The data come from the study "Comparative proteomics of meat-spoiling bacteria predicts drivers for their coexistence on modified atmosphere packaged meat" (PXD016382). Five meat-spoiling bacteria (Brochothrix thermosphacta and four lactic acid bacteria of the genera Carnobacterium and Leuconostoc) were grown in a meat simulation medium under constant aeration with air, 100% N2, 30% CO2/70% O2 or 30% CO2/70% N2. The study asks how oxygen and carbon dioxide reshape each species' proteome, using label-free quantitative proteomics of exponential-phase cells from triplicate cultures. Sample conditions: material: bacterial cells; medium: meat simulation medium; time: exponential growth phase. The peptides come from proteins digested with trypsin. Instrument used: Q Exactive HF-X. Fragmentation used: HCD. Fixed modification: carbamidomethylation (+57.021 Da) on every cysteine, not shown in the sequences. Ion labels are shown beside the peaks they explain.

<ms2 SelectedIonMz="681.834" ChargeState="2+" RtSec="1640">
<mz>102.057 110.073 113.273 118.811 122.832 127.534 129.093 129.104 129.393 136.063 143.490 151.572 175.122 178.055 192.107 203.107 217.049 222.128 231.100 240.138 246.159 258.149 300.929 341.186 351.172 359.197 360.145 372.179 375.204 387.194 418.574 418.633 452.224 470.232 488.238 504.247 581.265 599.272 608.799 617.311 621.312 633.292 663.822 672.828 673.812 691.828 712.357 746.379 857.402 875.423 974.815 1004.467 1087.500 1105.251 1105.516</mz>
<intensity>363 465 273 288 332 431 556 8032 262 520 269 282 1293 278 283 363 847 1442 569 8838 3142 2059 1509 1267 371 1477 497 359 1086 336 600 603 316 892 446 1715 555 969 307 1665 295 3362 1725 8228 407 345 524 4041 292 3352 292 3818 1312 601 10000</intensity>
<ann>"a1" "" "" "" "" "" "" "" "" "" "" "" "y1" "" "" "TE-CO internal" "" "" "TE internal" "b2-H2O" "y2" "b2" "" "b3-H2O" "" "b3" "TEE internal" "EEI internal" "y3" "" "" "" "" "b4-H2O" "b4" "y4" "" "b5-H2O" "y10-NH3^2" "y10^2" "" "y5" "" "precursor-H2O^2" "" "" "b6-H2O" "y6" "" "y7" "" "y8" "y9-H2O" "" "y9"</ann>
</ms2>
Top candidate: EKTEEIEEEAR - 99%
PTMs: none; Share of listed intensity explained: 73%; Bond coverage: 10 of 10; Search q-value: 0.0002; From protein: Global transcriptional regulator CodY (codY, A0A1D2KW56); Protein positions: 159-169; Taxon: Brochothrix thermosphacta; Neutral mass: 1361.653 Da; Order not fixed by the main ion series: none